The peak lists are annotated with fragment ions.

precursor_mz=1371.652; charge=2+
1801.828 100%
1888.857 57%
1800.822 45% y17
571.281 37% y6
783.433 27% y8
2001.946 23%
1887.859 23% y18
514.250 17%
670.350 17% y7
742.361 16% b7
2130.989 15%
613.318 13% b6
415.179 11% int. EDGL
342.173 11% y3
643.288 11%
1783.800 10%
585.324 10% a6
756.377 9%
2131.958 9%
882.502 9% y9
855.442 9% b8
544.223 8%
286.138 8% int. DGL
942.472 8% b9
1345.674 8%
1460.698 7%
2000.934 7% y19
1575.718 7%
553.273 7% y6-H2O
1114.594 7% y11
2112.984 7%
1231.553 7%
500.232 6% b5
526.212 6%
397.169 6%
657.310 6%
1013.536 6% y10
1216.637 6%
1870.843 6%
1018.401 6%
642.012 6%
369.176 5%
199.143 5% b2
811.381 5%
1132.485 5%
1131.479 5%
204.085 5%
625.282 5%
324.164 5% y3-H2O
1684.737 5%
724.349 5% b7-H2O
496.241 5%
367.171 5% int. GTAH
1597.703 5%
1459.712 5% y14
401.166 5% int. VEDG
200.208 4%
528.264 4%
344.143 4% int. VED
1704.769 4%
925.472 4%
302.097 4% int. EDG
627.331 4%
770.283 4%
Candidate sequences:
1. VVEDGLELSPEDDETTMVLVGTAHSV (0.99)
Mods: none
Formula: C116H188N28O46S
Monoisotopic mass: 2741.2953 Da
Taxon: Canis lupus
Observed mass: 2741.289 Da
Stretches of unproven order: E3-G5, P10-D12, D13-T15, G21-A23, H24-V26

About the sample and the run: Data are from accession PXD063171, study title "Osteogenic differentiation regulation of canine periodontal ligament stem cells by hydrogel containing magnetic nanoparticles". Sample organism: Canis lupus lupus. Experimental condition: material: periodontal ligament stem cells. For digestion, trypsin was used. MS instrument: Q Exactive.